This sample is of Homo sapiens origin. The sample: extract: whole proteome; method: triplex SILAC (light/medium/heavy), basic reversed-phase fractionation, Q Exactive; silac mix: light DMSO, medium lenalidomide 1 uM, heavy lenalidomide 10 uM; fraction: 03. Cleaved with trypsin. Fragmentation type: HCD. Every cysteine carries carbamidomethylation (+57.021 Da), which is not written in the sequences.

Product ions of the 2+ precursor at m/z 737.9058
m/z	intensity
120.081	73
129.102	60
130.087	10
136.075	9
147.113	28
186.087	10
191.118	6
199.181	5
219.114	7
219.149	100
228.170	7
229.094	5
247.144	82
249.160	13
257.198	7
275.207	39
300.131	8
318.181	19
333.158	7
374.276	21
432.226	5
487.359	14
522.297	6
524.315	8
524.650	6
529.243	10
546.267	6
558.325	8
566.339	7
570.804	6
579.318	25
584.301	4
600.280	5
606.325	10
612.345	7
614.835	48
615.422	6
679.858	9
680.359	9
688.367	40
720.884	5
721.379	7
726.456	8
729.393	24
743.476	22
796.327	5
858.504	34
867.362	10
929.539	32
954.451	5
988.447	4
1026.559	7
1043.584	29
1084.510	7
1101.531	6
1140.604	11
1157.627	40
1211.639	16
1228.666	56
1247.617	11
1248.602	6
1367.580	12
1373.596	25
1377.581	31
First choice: VFANNADQQLVKK [secure]
Modified residues: none
Calculated monoisotopic mass: 1473.7940 Da
Organism: Homo sapiens
Precursor neutral mass: 1473.797 Da
Peak assignments:
ion	m/z
Imm-F	120.081
y1-H2O	129.102
y1-NH3	130.087
y1	147.113
int. AN	186.087
int. FA-CO	191.118
int. FA	219.114
a2	219.149
int. VK	228.170
int. NN	229.094
b2	247.144
y2-H2O	257.198
y2	275.207
int. ANN	300.131
b3	318.181
int. FAN	333.158
y3	374.276
b4	432.226
y4	487.359
y9²⁺	522.297
b5-NH3	529.243
b5	546.267
y10-NH3²⁺	570.804
y10²⁺	579.318
b6-NH3	600.280
y11-NH3²⁺	606.325
y11²⁺	614.835
y5	615.422
y12-NH3²⁺	679.858
y12-NH3²⁺ M+1	680.359
y12²⁺	688.367
y6-NH3	726.456
precursor-NH3²⁺	729.393
y6	743.476
y7	858.504
y8	929.539
b9	988.447
y9-NH3	1026.559
y9	1043.584
b10-NH3	1084.510
b10	1101.531
y10-NH3	1140.604
y10	1157.627
y11-NH3	1211.639
y11	1228.666